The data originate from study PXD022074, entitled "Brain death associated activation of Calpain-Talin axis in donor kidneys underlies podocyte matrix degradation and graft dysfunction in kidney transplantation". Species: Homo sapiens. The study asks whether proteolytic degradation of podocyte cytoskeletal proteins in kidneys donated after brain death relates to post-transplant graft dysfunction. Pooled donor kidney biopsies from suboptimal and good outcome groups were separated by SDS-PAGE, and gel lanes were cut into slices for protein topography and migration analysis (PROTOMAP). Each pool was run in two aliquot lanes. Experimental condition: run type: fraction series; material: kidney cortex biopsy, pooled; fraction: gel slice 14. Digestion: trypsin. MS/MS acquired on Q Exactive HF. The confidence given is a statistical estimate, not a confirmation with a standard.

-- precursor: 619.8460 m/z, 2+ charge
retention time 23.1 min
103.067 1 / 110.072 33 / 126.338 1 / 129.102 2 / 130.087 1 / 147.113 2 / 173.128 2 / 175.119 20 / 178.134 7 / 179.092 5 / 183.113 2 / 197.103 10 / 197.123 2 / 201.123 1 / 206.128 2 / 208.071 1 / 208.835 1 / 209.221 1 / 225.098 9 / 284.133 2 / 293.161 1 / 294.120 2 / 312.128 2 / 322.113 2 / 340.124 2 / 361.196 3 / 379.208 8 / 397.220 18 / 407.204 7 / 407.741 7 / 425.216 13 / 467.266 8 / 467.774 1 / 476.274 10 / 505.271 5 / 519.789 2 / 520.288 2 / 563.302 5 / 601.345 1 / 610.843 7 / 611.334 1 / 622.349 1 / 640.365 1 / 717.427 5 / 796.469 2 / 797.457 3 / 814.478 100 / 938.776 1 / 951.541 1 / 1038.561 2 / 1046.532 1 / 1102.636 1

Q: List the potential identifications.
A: {"LSSHPVLSKDR": "secure, 99%"}

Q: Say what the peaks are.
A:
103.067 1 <unknown> / 110.072 33 <immonium H> / 126.338 1 <unknown> / 129.102 2 <unknown> / 130.087 1 <unknown> / 147.113 2 <unknown> / 173.128 2 <a2> / 175.119 20 <y1> / 178.134 7 <unknown> / 179.092 5 <unknown> / 183.113 2 <b2-H2O> / 197.103 10 <int(SH-CO)> / 197.123 2 <unknown> / 201.123 1 <b2> / 206.128 2 <unknown> / 208.071 1 <unknown> / 208.835 1 <unknown> / 209.221 1 <unknown> / 225.098 9 <int(SH)> / 284.133 2 <unknown> / 293.161 1 <unknown> / 294.120 2 <int(SSH-H2O)> / 312.128 2 <int(SSH)> / 322.113 2 <unknown> / 340.124 2 <unknown> / 361.196 3 <unknown> / 379.208 8 <unknown> / 397.220 18 <a4> / 407.204 7 <b4-H2O> / 407.741 7 <y7++> / 425.216 13 <b4> / 467.266 8 <y8-H2O++> / 467.774 1 <unknown> / 476.274 10 <y8++> / 505.271 5 <y4> / 519.789 2 <y9++> / 520.288 2 <y9++ M+1> / 563.302 5 <y10++> / 601.345 1 <unknown> / 610.843 7 <precursor-H2O++> / 611.334 1 <precursor-NH3++> / 622.349 1 <unknown> / 640.365 1 <int(PVLSKD)> / 717.427 5 <y6> / 796.469 2 <y7-H2O> / 797.457 3 <y7-NH3> / 814.478 100 <y7> / 938.776 1 <unknown> / 951.541 1 <y8> / 1038.561 2 <y9> / 1046.532 1 <unknown> / 1102.636 1 <unknown>